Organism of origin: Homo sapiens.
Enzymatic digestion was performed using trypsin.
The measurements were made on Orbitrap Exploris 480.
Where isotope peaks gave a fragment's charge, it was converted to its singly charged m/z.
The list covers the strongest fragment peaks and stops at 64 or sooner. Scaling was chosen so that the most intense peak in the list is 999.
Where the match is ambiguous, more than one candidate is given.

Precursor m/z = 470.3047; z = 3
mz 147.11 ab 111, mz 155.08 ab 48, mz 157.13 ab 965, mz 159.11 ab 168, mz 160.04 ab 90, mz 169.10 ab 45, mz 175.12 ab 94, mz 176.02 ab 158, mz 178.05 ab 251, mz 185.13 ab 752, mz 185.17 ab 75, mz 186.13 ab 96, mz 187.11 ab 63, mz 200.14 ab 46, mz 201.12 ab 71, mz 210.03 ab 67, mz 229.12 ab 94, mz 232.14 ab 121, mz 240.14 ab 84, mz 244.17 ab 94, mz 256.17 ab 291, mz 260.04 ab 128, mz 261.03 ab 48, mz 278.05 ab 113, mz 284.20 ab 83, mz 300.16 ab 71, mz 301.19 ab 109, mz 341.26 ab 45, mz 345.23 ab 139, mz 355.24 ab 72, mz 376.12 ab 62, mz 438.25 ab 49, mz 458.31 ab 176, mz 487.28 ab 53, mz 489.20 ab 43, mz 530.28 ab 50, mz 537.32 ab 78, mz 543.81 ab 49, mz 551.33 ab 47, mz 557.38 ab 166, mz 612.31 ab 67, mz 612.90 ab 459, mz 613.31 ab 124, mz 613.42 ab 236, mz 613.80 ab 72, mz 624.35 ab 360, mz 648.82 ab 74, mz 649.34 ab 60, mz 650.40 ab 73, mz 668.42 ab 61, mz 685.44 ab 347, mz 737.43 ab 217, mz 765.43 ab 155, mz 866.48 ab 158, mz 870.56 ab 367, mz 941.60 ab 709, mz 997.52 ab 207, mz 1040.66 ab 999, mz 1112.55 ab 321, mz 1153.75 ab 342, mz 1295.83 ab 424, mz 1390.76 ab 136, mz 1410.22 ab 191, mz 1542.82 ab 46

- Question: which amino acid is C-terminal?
  R (arginine).

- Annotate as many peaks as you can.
  175.12 y1 +R, 232.14 y2 +G, 345.23 y3 +L, 458.31 y4 +L, 557.38 y5 +V, 685.44 y6 +Q, 870.56 y7 +K[Carbamidomethyl], 941.60 y8 +A, 1040.66 y9 +V, 1153.75 y10 +I, 612.90 y11^2+ +A, 1295.83 y12 +A, 185.13 b2 +LA, 256.17 b3 +A, 668.42 y6-NH3, 157.13 a2, 284.20 internal AIV, 355.24 internal AAIV

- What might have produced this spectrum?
  LAAIVAK[Carbamidomethyl]QVLLGR
Confidence in the match: probable, 90%

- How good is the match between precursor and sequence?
  Against the calculated m/z of 470.3048, the error is -0.2 ppm.

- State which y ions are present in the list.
  y1, y2, y3, y4, y5, y6, y7, y8, y9, y10, y11 and y12.